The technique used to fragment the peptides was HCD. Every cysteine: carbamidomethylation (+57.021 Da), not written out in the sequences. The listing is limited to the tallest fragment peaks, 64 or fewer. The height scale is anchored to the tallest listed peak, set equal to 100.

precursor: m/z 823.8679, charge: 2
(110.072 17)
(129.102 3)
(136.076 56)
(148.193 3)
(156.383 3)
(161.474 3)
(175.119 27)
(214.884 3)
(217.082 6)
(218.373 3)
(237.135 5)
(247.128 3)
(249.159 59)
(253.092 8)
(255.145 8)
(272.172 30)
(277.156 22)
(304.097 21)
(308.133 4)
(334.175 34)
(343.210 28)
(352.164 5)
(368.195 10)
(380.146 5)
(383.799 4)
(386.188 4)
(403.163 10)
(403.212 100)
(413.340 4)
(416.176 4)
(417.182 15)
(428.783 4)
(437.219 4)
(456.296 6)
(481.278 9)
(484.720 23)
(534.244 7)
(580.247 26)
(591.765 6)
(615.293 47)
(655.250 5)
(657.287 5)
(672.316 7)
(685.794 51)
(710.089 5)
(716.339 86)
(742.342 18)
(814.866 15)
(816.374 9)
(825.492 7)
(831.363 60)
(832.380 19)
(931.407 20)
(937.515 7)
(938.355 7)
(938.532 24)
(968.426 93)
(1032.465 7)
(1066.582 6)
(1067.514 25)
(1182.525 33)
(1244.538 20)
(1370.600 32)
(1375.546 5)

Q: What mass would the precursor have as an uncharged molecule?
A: Computed: 1645.721 Da. Method: (m/z − 1.00728) × 2.

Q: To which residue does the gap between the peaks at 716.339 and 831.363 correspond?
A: The match is aspartate (D): gap 115.024, residue mass 115.027.

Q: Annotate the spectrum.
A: 175.119 = y1 +R; 272.172 = y2 +P; 403.212 = y3 +M; 615.293 = y5 +PD; 716.339 = y6 +T; 831.363 = y7 +D; 968.426 = y8 +H; 484.720 = y8^2; 1067.514 = y9 +V; 534.244 = y9^2; 1182.525 = y10 +D; 591.765 = y10^2; 657.287 = y11^2 +M; 1370.600 = y12 +G; 685.794 = y12^2; 742.342 = y13^2 +L; 277.156 = b2 +YL; 334.175 = b3 +G; 580.247 = b5 +MD; 816.374 = b7 +VH; 931.407 = b8 +D; 1032.465 = b9 +T; 1244.538 = b11 +PD; 1375.546 = b12 +M; 255.145 = y2-NH3; 386.188 = y3-NH3; 249.159 = a2; 814.866 = parent-H2O^2; 217.082 = int DT; 237.135 = int VH; 253.092 = int HD; 304.097 = int GMD; 352.164 = int DVH; 403.163 = int GMDV; 417.182 = int LGMD; 110.072 = H immonium; 136.076 = Y immonium

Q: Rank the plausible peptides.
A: YLGMDVHDTPDMPR (very strong, 99%)

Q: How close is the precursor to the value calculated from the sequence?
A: The theoretical value, m/z 823.8687, yields a relative error of -1.0 ppm.

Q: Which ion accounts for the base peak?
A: Assignment for m/z 403.212: y3, i.e. the last 3 residues (MPR), charge 1+.

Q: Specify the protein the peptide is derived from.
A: Xaa-Pro aminopeptidase 3 (XPNPEP3, Q9NQH7), residues 425 to 438.